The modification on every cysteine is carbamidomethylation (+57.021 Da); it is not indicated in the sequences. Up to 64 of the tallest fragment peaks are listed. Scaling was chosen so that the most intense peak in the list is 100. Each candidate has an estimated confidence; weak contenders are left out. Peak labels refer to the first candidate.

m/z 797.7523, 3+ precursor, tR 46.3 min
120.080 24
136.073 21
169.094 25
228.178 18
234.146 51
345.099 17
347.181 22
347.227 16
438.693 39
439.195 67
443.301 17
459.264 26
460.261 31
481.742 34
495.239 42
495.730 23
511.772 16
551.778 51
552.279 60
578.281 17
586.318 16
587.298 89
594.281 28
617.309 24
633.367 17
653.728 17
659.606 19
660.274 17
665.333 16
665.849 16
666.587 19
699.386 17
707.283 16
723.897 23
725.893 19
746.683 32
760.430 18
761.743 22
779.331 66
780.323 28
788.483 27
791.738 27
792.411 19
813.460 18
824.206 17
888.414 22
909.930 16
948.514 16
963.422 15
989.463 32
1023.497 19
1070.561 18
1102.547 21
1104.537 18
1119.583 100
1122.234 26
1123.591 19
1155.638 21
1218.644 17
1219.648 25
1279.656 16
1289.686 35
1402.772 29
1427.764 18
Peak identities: y2 (234.146); y3 (347.227); y7 (788.483); y8 (948.514); y10 (1119.583); y11 (1218.644); y12 (1289.686); y13 (1402.772); b7 (779.331); b8^2+ (438.693); b9 (989.463); b9^2+ (495.239); b10 (1102.547); b10^2+ (551.778); b11^2+ (587.298); b13^2+ (665.333); prec-H2O^3+ (791.738); b10^2+ iso1 (552.279); y11 iso1 (1219.648)
Sequences that fit: {"HPDSDLNPILAVGNCTLNLLSK": "99%"}
Modifications: only the fixed ones
Calculated monoisotopic mass: 2390.2264 Da
Precursor error: +3.6 ppm
Explained intensity: 44%
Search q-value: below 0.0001
Protein: Aldehyde oxidase (AOX1, Q06278)
Location: 363-384
Residues the ladder does not order: H1-N7, T16-L19, S21-K22

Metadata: The sample derives from Homo sapiens. Peptides were generated by digestion with trypsin. Acquired on 6550 iFunnel Q-TOF LC/MS.